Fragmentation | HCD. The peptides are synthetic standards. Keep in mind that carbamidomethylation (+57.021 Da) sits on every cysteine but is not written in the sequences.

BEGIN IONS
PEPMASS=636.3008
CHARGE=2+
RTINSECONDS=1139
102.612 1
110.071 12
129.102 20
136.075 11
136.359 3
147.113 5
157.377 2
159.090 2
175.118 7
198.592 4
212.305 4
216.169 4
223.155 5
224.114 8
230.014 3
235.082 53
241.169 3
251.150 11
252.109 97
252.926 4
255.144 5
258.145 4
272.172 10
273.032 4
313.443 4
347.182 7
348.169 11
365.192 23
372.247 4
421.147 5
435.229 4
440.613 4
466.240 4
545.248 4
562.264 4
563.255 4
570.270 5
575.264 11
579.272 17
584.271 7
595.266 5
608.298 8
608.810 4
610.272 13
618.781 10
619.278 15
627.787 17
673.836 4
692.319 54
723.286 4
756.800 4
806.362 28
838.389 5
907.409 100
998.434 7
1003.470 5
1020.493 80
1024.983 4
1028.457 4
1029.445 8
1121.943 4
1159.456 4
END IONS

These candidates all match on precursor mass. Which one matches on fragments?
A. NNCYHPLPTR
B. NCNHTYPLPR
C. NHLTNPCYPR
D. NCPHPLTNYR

It's C: NHLTNPCYPR. Matches (b and y ions) = 2 for A, 3 for B, 12 for C and 2 for D.

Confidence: secure, 99%
Assignments: 907.409 [y7]; 252.109 [b2]; 1020.493 [y8]; 692.319 [y5]; 235.082 [b2-NH3]; 806.362 [y6]; 365.192 [b3]; 627.787 [prec-NH3²⁺]; 579.272 [y9²⁺]; 110.071 [Imm-H]; 136.075 [Imm-Y]; 348.169 [b3-NH3]; 251.150 [HL internal]; 272.172 [y2]; 224.114 [a2]; 347.182 [b3-H2O]; 175.118 [y1]; 255.144 [y2-NH3]; 595.266 [y4]; 570.270 [y9-H2O²⁺]; 223.155 [HL-CO internal]; 1003.470 [y8-NH3]; 563.255 [b5-NH3]; 466.240 [b4]; 435.229 [y3]